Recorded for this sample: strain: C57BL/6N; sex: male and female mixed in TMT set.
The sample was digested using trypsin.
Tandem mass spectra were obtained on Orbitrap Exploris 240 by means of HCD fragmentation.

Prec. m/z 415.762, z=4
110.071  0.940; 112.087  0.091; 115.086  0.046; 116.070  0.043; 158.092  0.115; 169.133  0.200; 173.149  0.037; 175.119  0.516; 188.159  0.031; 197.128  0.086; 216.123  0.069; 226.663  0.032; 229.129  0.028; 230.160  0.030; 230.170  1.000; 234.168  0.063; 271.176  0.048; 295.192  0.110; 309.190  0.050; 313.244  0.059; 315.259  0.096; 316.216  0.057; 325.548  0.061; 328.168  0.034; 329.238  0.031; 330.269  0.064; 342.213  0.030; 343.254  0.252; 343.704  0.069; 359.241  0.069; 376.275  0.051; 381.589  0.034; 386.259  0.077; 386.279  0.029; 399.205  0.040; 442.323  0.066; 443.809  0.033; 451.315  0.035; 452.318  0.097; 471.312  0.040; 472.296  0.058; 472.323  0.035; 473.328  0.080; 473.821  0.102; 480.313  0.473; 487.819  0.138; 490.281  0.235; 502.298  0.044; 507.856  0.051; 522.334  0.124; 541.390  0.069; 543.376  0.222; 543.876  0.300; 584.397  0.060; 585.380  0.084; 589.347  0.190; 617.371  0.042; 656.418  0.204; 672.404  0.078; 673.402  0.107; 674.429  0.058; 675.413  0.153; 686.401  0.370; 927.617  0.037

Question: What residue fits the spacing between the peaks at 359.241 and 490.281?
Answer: Taking the difference yields 131.040, in agreement with methionine (M), residue mass 131.040.

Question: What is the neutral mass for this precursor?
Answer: The expression (m/z − 1.00728) × 4 evaluates to 1659.019 Da.

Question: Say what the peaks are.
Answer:
175.119	y1
359.241	y3
490.281	y4
589.347	y5
686.401	y6
343.704	y6++
522.334	y7++
343.254	b1
480.313	b2
617.371	b3
309.190	b3++
487.819	b4++
325.548	b4+++
158.092	y1-NH3
271.176	y2-NH3
342.213	y3-NH3
315.259	a1
452.318	a2
169.133	int(PV-CO)
197.128	int(PV)
328.168	int(PVM)
399.205	int(PVMA)
110.071	immonium H
112.087	immonium R-NH3
230.170	tag ion

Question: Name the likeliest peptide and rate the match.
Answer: [TMT6plex]-LHHK[TMT6plex]PVMALR
Confidence: 99%

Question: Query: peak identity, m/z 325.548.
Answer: m/z 325.548 corresponds to b4+++, i.e. the first 4 residues (LHHK), charge 3+.

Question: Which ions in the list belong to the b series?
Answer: b1, b2, b3 and b4.

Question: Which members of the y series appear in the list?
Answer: y1, y3, y4, y5, y6 and y7.

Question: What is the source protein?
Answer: Alpha-aminoadipic semialdehyde synthase, mitochondrial (Aass, Q99K67), residues 20 to 29.